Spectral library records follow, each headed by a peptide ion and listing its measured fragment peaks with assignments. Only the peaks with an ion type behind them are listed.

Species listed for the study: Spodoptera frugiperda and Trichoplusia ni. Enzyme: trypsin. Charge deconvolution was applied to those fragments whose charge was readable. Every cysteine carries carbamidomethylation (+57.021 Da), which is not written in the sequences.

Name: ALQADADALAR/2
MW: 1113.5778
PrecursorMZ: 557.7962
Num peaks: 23
157.134 368 a2
172.108 23 int(QA-28)
175.119 63 y1
185.129 160 b2
200.103 43 int(QA)
242.151 40 int(LQ)
246.157 75 y2
302.098 21 int(DAD)
313.187 129 b3
315.131 26 int(QAD)
359.240 62 y3
373.134 19 int(ADAD)
384.226 29 b4
430.277 264 y4
465.738 12 y9^2
545.305 230 y5
616.343 311 y6
713.361 10 y7-18
731.368 516 y7
802.406 999 y8
912.453 554 y9-18
913.441 259 y9-17
930.465 482 y9
Chance of being right: 99%

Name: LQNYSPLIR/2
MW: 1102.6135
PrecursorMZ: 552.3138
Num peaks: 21
136.076 286 imm Y
157.097 68 int(SP-28)
158.092 59 y1-17
175.119 510 y1
183.149 88 int(PL-28)
185.091 78 int(SP)
211.144 83 int(PL)
225.122 217 b2-17
242.150 311 b2
271.176 70 y2-17
288.202 54 y2
298.174 57 int(SPL)
356.192 62 b3
481.312 138 y4-17
498.339 334 y4
585.371 316 y5
748.434 289 y6
845.450 116 y7-17
862.476 999 y7
972.524 148 y8-18
973.508 207 y8-17
Chance of being right: 99%

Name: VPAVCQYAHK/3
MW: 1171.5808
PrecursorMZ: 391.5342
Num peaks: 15
129.103 122 y1-18
130.087 125 y1-17
136.076 387 imm Y
147.113 268 y1
266.161 304 y2-18
268.166 349 b3
284.172 485 y2
355.210 331 y3
518.274 286 y4
629.304 108 y5-17
789.342 93 y6-17
806.367 999 y6
905.431 481 y7
976.467 180 y8
1073.526 200 y9
Chance of being right: 99%

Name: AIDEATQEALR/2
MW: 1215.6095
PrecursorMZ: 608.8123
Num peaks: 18
157.134 457 a2
175.119 107 y1
185.129 136 b2
217.082 30 int(DE-28)
229.118 31 int(ID)
245.077 88 int(DE)
288.202 31 y2
300.159 67 b3
316.116 90 int(DEA)
359.242 33 y3
429.201 34 b4
616.344 92 y5
717.389 340 y6
788.422 418 y7
899.457 48 y8-18
917.475 230 y8
1014.477 45 y9-18
1032.495 999 y9
Chance of being right: 99%